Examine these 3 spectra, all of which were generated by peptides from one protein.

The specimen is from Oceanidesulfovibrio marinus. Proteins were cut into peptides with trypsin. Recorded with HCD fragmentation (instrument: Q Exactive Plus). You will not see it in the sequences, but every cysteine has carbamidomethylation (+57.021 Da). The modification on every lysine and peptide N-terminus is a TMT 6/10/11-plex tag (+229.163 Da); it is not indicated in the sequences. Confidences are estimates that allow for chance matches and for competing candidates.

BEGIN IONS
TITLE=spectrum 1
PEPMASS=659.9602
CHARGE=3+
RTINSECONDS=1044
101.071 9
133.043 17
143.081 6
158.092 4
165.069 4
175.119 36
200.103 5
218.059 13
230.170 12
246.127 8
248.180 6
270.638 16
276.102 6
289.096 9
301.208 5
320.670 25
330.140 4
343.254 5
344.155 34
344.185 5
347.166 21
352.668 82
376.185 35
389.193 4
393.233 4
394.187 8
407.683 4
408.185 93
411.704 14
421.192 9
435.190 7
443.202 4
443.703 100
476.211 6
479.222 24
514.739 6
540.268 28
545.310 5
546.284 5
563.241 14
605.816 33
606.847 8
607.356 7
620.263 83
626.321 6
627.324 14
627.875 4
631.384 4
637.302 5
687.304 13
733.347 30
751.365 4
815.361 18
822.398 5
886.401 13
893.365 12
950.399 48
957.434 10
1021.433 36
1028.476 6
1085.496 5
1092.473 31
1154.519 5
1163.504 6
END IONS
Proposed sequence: YM[+15.9949]M[+15.9949]QAAAGCIGSEGDR
ID confidence: 99%
Lower-ranked matches: none close
Interpreted peaks: 101.071 imm Q, 133.043 imm C(cam), 158.092 y1-NH3, 175.119 y1, 200.103 int. AAG, 230.170 tag ion, 289.096 int. AGC, 330.140 y3-NH3, 347.166 y3, 393.233 b1, 476.211 y4, 540.268 b2, 563.241 y5, 620.263 y6, 687.304 b3, 733.347 y7, 751.365 b4-CH4SO, 815.361 b4, 822.398 b5-CH4SO, 886.401 b5, 950.399 y9, 957.434 b6, 1021.433 y10, 1028.476 b7, 1085.496 b8, 1092.473 y11, 1163.504 y12

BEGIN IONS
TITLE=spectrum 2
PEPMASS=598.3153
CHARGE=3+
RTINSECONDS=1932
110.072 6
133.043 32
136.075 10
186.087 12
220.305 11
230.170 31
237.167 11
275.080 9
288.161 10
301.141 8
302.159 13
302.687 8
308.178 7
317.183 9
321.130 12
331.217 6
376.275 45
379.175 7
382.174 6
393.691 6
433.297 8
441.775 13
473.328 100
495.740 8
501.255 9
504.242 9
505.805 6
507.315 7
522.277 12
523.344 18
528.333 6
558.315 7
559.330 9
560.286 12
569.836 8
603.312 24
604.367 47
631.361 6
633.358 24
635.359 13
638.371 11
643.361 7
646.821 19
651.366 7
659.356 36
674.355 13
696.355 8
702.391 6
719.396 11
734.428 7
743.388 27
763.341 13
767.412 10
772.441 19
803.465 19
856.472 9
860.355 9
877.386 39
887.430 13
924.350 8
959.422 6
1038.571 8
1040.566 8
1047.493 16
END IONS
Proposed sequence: CNVCNIGLCPK
ID confidence: 99%
Lower-ranked matches: none close
Interpreted peaks: 133.043 imm C(cam), 230.170 tag ion, 237.167 y2 2+, 317.183 y3 2+, 376.275 y1, 473.328 y2, 504.242 b2, 603.312 b3, 633.358 y3, 763.341 b4, 803.465 y5, 860.355 b5-NH3, 877.386 b5, 1047.493 b7
Likely interfering peptide: EGGSVIVEDDWGM[+15.9949]R (3+, m/z 598.96): 379.175 y3, 560.286 b4, 659.356 b5, 772.441 b6, 924.350 y7

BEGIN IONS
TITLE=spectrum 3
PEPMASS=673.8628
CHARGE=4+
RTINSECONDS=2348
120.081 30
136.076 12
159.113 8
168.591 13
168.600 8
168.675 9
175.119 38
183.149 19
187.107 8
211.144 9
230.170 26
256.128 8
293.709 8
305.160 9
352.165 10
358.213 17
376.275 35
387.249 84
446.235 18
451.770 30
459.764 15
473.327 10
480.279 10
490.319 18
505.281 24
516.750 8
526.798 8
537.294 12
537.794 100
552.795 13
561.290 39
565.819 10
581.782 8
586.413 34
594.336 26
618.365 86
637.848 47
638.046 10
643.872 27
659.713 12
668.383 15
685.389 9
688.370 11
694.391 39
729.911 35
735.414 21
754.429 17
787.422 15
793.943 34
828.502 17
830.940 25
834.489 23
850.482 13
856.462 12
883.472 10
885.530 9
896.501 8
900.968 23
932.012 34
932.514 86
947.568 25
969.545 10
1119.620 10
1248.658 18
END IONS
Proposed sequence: STSLPIGM[+15.9949]SDALGIADKDAAER
ID confidence: 99%
Lower-ranked matches: none close
Interpreted peaks: 175.119 y1, 230.170 tag ion, 446.235 y4, 459.764 y6 2+, 505.281 b3, 552.795 y8 2+, 618.365 b4, 637.848 y10 2+, 685.389 y11-H2O 2+, 694.391 y11 2+, 729.911 y12 2+, 787.422 y13 2+, 828.502 b6, 830.940 y14 2+, 885.530 b7
Likely interfering peptide: AKDEGDIVTAQLFR (3+, m/z 674.39): 735.414 y6, 947.568 y8, 1119.620 y10, 1248.658 y11

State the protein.
glutamate synthase (NADPH) (DQK91_01380, A0A6P1ZLD3).

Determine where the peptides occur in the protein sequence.
YMMQAAAGCIGSEGDR (448-463), CNVCNIGLCPK (464-474), STSLPIGMSDALGIADKDAAER (517-538).

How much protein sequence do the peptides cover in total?
The peptides cover 49 of the 545 residues, i.e. 9%.